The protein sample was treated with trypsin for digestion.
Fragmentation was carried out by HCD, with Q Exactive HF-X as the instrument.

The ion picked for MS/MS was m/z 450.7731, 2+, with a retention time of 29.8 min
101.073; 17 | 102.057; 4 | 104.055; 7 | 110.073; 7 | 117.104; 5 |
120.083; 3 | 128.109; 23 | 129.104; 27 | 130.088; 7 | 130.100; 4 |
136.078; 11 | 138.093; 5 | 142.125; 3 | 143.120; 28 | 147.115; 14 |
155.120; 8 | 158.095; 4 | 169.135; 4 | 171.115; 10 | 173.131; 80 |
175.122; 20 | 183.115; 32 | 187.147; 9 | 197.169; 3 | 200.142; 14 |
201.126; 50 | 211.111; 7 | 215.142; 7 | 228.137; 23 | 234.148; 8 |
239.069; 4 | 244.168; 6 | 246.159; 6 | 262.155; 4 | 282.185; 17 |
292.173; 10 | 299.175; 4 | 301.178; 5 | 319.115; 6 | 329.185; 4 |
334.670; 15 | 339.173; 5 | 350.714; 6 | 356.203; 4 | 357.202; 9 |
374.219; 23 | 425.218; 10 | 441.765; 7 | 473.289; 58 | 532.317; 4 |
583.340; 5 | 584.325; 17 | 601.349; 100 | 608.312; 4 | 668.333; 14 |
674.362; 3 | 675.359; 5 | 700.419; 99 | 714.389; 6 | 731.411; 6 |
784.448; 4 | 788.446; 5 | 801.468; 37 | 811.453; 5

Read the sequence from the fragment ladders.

Taking the precursor at m/z 450.7731 with its charge of 2+, we get a neutral mass of 899.532 Da.

y ions in order from the C-terminus, measured from water plus a proton (19.018):
y1 175.122: +156.104 = R
y2 246.159: +71.037 = A
y3 374.219: +128.060 = Q
y4 473.289: +99.070 = V
y5 601.349: +128.060 = Q
y6 700.419: +99.070 = V
y7 801.468: +101.049 = T
The gap from the last y ion to the whole peptide (MH+) is 99.07, which corresponds to V

The spectrum is assigned to VTVQVQAR, calculated mass 899.519 Da.

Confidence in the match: 0.99
Peak labels: 101.07 = imm(Q) | 158.10 = y_1-NH3 | 173.13 = a_2 | 175.12 = y_1 | 183.12 = b_2-H2O | 200.14 = int VQ-CO | 201.13 = b_2 | 228.14 = int VQ | 246.16 = y_2 | 282.19 = b_3-H2O | 299.18 = int VQA | 301.18 = y_5²⁺ | 329.19 = int TVQ | 350.71 = y_6²⁺ | 374.22 = y_3 | 441.77 = precursor-H2O²⁺ | 473.29 = y_4 | 584.33 = y_5-NH3 | 601.35 = y_5 | 700.42 = y_6 | 784.45 = y_7-NH3 | 801.47 = y_7